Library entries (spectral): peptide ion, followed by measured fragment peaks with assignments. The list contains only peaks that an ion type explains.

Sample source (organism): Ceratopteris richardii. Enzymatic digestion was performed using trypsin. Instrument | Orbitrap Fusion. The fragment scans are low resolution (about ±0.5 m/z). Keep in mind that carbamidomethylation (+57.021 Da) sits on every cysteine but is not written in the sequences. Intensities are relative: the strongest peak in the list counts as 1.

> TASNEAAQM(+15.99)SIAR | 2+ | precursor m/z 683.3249
[446.12, 0.348] <y4>
[556.12, 0.337] <b6-H2O>
[575.15, 0.105] <y5-H2O>
[593.42, 0.542] <y5>
[627.28, 0.172] <b7-H2O>
[674.40, 1.000] <p-H2O++>
[792.29, 0.273] <y7>
[863.40, 0.901] <y8>
[1176.46, 0.148] <y11-NH3>
[1193.52, 0.106] <y11>
Estimated probability: 0.99

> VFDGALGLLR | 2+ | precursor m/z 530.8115
[219.10, 0.166] <a2>
[247.10, 0.201] <b2>
[288.20, 0.123] <y2>
[362.21, 0.101] <b3>
[419.19, 0.077] <b4>
[458.33, 0.493] <y4>
[459.29, 0.143] <y4 isotope>
[490.19, 0.178] <b5>
[521.88, 0.464] <p-H2O++>
[571.35, 0.299] <y5>
[572.34, 0.095] <y5 isotope>
[603.32, 0.260] <b6>
[604.27, 0.105] <b6 isotope>
[642.54, 0.088] <y6>
[660.35, 0.045] <b7>
[699.44, 0.212] <y7>
[700.51, 0.051] <y7 isotope>
[773.53, 0.059] <b8>
[814.46, 1.000] <y8>
[815.43, 0.437] <y8 isotope>
[886.48, 0.097] <b9>
Estimated probability: 0.99

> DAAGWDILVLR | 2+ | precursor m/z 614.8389
[187.08, 0.111] <b2>
[258.09, 0.135] <b3>
[288.18, 0.232] <y2>
[315.25, 0.094] <b4>
[387.21, 0.441] <y3>
[388.12, 0.148] <y3 isotope>
[500.36, 0.276] <y4>
[501.23, 0.427] <b5>
[521.92, 0.435] <y9++>
[606.03, 0.646] <p-H2O++>
[728.50, 1.000] <y6>
[729.50, 0.571] <y6 isotope>
[842.42, 0.296] <b8>
[843.46, 0.129] <b8 isotope>
[914.65, 0.237] <y7>
[915.59, 0.175] <y7 isotope>
[941.53, 0.170] <b9>
[971.59, 0.753] <y8>
[972.60, 0.212] <y8 isotope>
[1042.62, 0.115] <y9>
[1054.46, 0.172] <b10>
Estimated probability: 0.99

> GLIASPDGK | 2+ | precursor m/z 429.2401
[143.09, 0.047] <a2>
[171.12, 0.102] <b2>
[204.05, 0.023] <y2>
[284.20, 0.313] <b3>
[344.21, 0.650] <y7++>
[355.20, 0.271] <b4>
[356.15, 0.066] <b4 isotope>
[416.19, 0.130] <y4>
[417.02, 0.031] <y4 isotope>
[420.41, 0.548] <p-H2O++>
[442.20, 0.036] <b5>
[485.24, 0.035] <y5-H2O>
[503.28, 0.460] <y5>
[504.25, 0.105] <y5 isotope>
[574.25, 1.000] <y6>
[575.25, 0.223] <y6 isotope>
[654.41, 0.037] <b7>
[669.32, 0.041] <y7-H2O>
[687.33, 0.496] <y7>
[688.29, 0.186] <y7 isotope>
Estimated probability: 0.99